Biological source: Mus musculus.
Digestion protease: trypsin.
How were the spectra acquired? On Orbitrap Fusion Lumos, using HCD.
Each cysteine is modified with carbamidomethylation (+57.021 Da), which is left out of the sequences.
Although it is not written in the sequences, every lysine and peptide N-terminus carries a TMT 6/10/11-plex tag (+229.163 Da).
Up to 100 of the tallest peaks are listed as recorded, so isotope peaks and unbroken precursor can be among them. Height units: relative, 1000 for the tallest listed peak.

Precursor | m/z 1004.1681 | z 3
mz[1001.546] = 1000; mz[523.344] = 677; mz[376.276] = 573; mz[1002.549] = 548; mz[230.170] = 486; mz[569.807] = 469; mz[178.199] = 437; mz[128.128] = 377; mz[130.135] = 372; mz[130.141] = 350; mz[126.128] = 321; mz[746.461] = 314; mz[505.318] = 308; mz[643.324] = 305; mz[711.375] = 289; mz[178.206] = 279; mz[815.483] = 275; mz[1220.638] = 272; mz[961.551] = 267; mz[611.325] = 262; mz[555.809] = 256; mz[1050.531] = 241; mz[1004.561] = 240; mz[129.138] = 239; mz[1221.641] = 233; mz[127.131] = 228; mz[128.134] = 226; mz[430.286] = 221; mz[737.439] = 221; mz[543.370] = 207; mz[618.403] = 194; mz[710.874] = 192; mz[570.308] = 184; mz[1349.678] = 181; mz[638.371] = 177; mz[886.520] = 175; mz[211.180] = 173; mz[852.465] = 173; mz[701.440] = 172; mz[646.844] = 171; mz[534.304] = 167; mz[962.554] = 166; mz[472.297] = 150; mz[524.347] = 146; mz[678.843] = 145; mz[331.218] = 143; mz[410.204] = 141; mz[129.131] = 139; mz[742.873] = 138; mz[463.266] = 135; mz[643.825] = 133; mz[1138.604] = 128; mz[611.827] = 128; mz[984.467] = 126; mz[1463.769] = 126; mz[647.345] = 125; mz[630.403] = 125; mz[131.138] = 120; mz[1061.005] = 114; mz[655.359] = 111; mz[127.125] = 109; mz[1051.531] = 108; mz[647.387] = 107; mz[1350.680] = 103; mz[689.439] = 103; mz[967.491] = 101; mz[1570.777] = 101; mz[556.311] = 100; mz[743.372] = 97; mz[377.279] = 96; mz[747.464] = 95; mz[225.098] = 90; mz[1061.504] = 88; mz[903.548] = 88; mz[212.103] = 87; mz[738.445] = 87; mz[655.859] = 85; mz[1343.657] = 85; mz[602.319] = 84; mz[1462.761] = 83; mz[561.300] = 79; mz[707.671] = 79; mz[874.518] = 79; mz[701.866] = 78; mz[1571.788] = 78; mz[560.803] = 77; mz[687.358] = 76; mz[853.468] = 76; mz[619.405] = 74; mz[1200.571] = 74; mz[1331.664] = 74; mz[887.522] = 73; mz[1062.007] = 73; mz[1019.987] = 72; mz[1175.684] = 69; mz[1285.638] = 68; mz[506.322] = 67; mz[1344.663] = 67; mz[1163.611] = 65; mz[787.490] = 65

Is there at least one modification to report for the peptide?
Yes, it bears oxidation on M10 and oxidation on M17.

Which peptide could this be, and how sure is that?
TVLSANADHM(ox)AQIEGLM(ox)DDVDFK
Confidence: almost certain

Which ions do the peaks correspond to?
y1 = 376.276, y2 = 523.344, y3 = 638.371, y4 = 737.439, y5 = 852.465, y6 = 967.491, b1 = 331.218, b2 = 430.286, b3 = 543.370, b4 = 630.403, b5 = 701.440, b6 = 815.483, b7 = 886.520, b8 = 1001.546, b9 = 1138.604, b9^2 = 569.807, b10 = 1285.638, b10^2 = 643.324, b11^2 = 678.843, b12^2 = 742.873, y7-64 = 1050.531, y8-64 = 1163.611, y9-64 = 1220.638, y10-64 = 1349.678, y11-64 = 1462.761, b9-18^2 = 560.803, b10-64 = 1221.641, a6 = 787.490, cleaved tag = 230.170, reporter = 126.128, reporter = 127.125, reporter = 127.131, reporter = 128.128, reporter = 128.134, reporter = 129.131, reporter = 129.138, reporter = 130.135, reporter = 130.141, reporter = 131.138, y1 isotope = 377.279, y2 isotope = 524.347, b9-18^2 isotope = 561.300, b9^2 isotope = 570.308, b10^2 isotope = 643.825, y4 isotope = 738.445, b12^2 isotope = 743.372, y5 isotope = 853.468, b7 isotope = 887.522, b8 isotope = 1002.549, y7-64 isotope = 1051.531, y10-64 isotope = 1350.680, y11-64 isotope = 1463.769

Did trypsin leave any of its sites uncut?
Missed sites: 0.

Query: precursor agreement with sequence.
The m/z should be 1004.1682 in theory, so the error is -0.1 ppm.